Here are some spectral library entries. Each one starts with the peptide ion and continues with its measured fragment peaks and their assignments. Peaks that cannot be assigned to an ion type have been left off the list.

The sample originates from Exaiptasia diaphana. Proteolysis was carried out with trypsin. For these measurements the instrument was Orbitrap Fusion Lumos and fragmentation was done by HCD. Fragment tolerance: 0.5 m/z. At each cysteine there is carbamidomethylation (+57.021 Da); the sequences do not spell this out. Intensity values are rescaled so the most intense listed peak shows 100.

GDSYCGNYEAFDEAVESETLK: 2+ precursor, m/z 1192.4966
129.08 19 y1-H2O+
136.10 71 Y immonium
147.15 22 y1+
260.13 43 b3+
361.27 34 y3+
395.20 20 a4+
405.19 28 b4-H2O+
490.33 28 y4+
577.38 100 y5+
578.36 31 y5+ iso1
688.35 21 y6-H2O+
706.43 94 y6+
707.38 30 y6+ iso1
737.28 39 b7-NH3+
805.52 53 y7+
806.49 24 y7+ iso1
876.53 59 y8+
877.47 25 y8+ iso1
900.37 23 b8-NH3+
917.45 22 b8+
1005.53 55 y9+
1006.60 24 y9+ iso1
1120.59 77 y10+
1121.57 42 y10+ iso1
1267.65 78 y11+
1268.63 50 y11+ iso1
1338.70 84 y12+
1339.65 61 y12+ iso1
1467.76 38 y13+
1468.74 30 y13+ iso1
Certainty: firm, 99%

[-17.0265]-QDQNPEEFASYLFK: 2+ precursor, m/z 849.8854
120.09 65 F immonium
129.10 53 y1-H2O+
136.07 39 Y immonium
147.13 45 y1+
199.16 31 a2+
227.12 60 b2+
294.24 44 y2+
355.21 56 b3+
407.28 30 y3+
452.18 28 b4-NH3+
469.23 34 b4+
570.31 30 y4+
615.98 39 y10++
657.40 45 y5+
728.45 36 y6+
875.46 48 y7+
876.55 27 y7+ iso1
1004.55 55 y8+
1133.58 29 y9+
1230.63 100 y10+
1231.59 42 y10+ iso1
Certainty: firm, 99%